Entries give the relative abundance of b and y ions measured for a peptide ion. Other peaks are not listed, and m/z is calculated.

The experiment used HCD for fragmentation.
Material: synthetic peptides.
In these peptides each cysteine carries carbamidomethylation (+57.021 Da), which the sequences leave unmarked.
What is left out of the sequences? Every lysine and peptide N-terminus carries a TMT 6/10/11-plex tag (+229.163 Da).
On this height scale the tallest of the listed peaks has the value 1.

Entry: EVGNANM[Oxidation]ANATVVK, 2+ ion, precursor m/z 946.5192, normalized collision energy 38
BEGIN PEAKS
359.213|0.96 <b1>
376.276|1.00 <y1>
458.281|0.33 <b2>
475.344|0.51 <y2>
515.303|0.17 <b3>
574.413|0.24 <y3>
629.346|0.30 <b4>
675.460|0.16 <y4>
700.383|0.18 <b5>
746.497|0.10 <y5>
814.426|0.19 <b6>
860.540|0.09 <y6>
931.577|0.08 <y7>
961.461|0.02 <b7>
1032.498|0.01 <b8>
END PEAKS

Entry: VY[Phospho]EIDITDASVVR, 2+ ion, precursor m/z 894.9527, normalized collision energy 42
BEGIN PEAKS
175.119|0.65 <y1>
274.187|0.10 <y2>
329.239|0.37 <b1>
373.256|0.07 <y3>
460.288|0.08 <y4>
531.325|1.00 <y5>
572.268|0.22 <b2>
646.352|0.06 <y6>
701.311|0.31 <b3>
747.400|0.08 <y7>
814.395|0.14 <b4>
860.484|0.35 <y8>
929.422|0.60 <b5>
975.511|0.07 <y9>
1042.506|0.10 <b6>
1088.595|0.06 <y10>
1217.637|0.04 <y11>
1258.581|0.07 <b8>
1460.667|0.05 <y12>
1614.786|0.02 <b12>
END PEAKS

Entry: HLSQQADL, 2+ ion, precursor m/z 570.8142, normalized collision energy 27
BEGIN PEAKS
132.102|0.03 <y1>
247.129|0.08 <y2>
318.166|0.02 <y3>
348.206|0.24 <b4²⁺>
412.235|0.89 <b5²⁺>
446.225|0.07 <y4>
447.753|0.63 <b6²⁺>
505.267|1.00 <b7²⁺>
567.345|0.24 <b3>
574.283|0.03 <y5>
695.404|0.31 <b4>
823.462|0.04 <b5>
894.500|0.03 <b6>
END PEAKS

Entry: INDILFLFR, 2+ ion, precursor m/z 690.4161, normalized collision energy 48
BEGIN PEAKS
175.119|0.41 <y1>
322.187|0.08 <y2>
343.254|0.16 <b1>
435.271|0.06 <y3>
457.297|0.07 <b2>
572.324|1.00 <b3>
582.340|0.05 <y4>
685.408|0.43 <b4>
695.424|0.04 <y5>
798.492|0.29 <b5>
808.508|0.21 <y6>
923.535|0.03 <y7>
945.561|0.05 <b6>
1037.578|0.04 <y8>
END PEAKS

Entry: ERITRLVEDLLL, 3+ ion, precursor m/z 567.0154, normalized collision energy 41
BEGIN PEAKS
132.102|0.08 <y1>
245.186|0.02 <y2>
258.161|0.02 <b2²⁺>
443.277|0.02 <b5²⁺>
613.875|0.06 <b8²⁺>
671.388|1.00 <b9²⁺>
727.930|0.12 <b10²⁺>
784.472|0.02 <b11²⁺>
END PEAKS